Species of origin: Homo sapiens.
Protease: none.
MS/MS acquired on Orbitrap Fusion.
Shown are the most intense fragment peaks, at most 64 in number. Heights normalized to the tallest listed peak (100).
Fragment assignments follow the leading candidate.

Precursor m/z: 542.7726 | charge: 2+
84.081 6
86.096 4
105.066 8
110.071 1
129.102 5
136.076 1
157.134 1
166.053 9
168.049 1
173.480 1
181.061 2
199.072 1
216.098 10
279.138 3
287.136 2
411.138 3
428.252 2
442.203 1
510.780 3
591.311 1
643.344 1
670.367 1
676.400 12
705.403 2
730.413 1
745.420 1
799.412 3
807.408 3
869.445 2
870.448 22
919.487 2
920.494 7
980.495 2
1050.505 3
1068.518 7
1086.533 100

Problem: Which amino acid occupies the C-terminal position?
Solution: M = methionine.

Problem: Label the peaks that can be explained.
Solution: 84.081 [imm K-NH3] | 86.096 [imm L/I] | 136.076 [imm Y] | 166.053 [y1] | 199.072 [b2-NH3] | 216.098 [b2] | 279.138 [y2] | 287.136 [b3] | 442.203 [y3] | 643.344 [b6] | 869.445 [y7] | 919.487 [b8]

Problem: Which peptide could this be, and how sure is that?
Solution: SQAEKVYIM(ox), near certain

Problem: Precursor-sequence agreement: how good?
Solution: The m/z should be 542.7708 in theory, so the error is +3.3 ppm.

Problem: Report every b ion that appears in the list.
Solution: b2, b3, b6 and b8.

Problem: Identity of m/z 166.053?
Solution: Peak at m/z 166.053, assigned y1: the last residue (M), charge 1+.